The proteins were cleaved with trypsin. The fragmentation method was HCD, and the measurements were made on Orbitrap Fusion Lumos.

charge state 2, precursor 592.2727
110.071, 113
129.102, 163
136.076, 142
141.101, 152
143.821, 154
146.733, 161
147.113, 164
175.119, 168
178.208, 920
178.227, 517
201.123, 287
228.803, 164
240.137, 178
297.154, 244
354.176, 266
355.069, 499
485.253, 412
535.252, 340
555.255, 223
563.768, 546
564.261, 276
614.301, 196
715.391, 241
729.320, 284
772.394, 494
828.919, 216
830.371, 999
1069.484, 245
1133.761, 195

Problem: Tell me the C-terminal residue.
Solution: R (arginine).

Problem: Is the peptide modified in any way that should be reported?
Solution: The answer is yes: cyclisation to pyroglutamate on the N-terminus and a diglycine remnant of ubiquitin on K2.

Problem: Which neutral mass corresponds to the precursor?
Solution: First m/z − 1.00728, then × 2: 1182.531 Da.

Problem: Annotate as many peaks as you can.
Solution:
  136.076 imm(Y)
  175.119 y1
  354.176 b2
  485.253 y3
  614.301 y4
  729.320 y5
  830.371 y6

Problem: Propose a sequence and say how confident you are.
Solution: [Gln->pyro-Glu]-QK[GG]TDEYFR (0.99)

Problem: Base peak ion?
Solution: The m/z 830.371 peak is y6, meaning the last 6 residues (TDEYFR), charge 1+.